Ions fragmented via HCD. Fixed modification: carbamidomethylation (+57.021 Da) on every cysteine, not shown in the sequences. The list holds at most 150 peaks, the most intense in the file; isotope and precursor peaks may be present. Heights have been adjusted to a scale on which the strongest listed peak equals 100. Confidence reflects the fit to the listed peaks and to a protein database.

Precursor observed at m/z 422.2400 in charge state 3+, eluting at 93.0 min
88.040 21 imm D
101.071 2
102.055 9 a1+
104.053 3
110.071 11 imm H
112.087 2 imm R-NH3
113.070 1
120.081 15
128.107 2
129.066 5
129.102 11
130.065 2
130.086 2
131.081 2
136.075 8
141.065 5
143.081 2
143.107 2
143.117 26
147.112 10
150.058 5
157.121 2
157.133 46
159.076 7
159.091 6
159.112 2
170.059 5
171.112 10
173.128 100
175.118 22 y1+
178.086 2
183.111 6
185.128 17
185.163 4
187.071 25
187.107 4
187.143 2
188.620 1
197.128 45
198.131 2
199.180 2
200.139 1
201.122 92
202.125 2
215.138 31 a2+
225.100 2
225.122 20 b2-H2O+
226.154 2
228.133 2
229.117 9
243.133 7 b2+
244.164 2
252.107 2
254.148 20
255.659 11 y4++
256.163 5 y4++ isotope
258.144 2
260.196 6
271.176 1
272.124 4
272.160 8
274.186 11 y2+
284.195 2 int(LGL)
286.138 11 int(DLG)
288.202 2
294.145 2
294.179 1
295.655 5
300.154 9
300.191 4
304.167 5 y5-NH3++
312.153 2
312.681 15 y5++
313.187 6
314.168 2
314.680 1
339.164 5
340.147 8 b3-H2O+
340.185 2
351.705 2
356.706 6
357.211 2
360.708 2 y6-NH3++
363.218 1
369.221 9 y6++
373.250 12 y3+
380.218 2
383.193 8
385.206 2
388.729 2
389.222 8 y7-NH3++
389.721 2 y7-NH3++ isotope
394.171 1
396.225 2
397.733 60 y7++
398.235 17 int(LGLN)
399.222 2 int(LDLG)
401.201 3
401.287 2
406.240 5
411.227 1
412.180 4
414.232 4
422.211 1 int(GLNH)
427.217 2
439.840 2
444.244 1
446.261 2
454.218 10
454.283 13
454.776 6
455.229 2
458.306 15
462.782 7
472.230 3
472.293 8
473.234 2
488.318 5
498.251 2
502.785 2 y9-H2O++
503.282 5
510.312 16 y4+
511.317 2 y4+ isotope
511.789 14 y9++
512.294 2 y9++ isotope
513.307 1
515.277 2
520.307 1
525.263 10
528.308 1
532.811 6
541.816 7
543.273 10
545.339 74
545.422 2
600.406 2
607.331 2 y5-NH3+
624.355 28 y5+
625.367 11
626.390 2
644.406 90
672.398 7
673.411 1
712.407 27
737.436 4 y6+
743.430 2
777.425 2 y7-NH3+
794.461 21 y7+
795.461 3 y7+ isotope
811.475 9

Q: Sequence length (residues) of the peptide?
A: Length: 11 residues.

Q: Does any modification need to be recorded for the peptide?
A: No, none to report.

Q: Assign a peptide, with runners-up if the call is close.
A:
* ELDLGLNHVVR, firm, 99%

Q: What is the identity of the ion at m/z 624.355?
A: The peak at m/z 624.355 belongs to y5+, i.e. the last 5 residues (NHVVR), charge 1+.

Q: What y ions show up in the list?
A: y1, y2, y3, y4, y5, y6, y7 and y9.

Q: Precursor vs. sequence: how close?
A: Theoretical m/z = 422.2385, thus error = +3.7 ppm.